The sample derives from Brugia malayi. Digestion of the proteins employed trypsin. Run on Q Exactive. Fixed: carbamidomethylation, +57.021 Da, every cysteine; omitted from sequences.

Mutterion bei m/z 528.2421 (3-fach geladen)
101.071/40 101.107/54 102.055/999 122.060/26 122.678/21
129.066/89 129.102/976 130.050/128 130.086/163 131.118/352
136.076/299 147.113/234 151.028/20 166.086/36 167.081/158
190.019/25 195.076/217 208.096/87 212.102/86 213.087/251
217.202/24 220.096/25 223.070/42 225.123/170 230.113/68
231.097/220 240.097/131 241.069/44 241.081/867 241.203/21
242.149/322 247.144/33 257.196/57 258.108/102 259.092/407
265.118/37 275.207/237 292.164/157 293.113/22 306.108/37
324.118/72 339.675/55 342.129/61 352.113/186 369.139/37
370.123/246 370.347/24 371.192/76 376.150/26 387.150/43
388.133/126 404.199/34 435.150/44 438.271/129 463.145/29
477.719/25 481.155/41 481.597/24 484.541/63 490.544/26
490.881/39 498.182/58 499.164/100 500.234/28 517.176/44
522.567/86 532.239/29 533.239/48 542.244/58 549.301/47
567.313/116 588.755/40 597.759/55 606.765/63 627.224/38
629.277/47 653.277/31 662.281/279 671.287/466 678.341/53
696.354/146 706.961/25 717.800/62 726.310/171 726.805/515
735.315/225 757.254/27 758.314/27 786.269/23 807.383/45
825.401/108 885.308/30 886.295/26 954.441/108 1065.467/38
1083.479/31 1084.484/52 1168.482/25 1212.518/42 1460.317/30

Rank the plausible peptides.
IQEEEEEEEYKK [0.99]

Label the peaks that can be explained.
102.055 (immonium E); 129.102 (y_1-H2O); 726.805 (y_11-NH3++); 671.287 (y_10++); 242.149 (b_2); 136.076 (immonium Y); 662.281 (y_10-H2O++); 370.123 (int(EEE-H2O)); 275.207 (y_2); 147.113 (y_1); 735.315 (y_11++); 726.310 (y_11-H2O++); 225.123 (b_2-NH3); 130.086 (y_1-NH3); 696.354 (y_5); 438.271 (y_3); 388.133 (int(EEE)); 567.313 (y_4); 825.401 (y_6); 954.441 (y_7); 522.567 (parent-NH3+++); 371.192 (b_3); 606.765 (y_9++); 542.244 (y_8++); 257.196 (y_2-H2O); 597.759 (y_9-H2O++); 339.675 (y_5-H2O++); 101.107 (immonium K); 678.341 (y_5-H2O); 533.239 (y_8-H2O++); 629.277 (b_5); 549.301 (y_4-H2O); 807.383 (y_6-H2O); 517.176 (int(EEEE)); 387.150 (int(QEE)); 1212.518 (y_9); 101.071 (immonium Q); 490.881 (y_11+++ isotope); 1065.467 (y_8-H2O); 369.139 (int(QEE-H2O)); 404.199 (y_6-H2O++); 1083.479 (y_8); 500.234 (b_4); 758.314 (b_6); 490.544 (y_11+++); 477.719 (y_7++)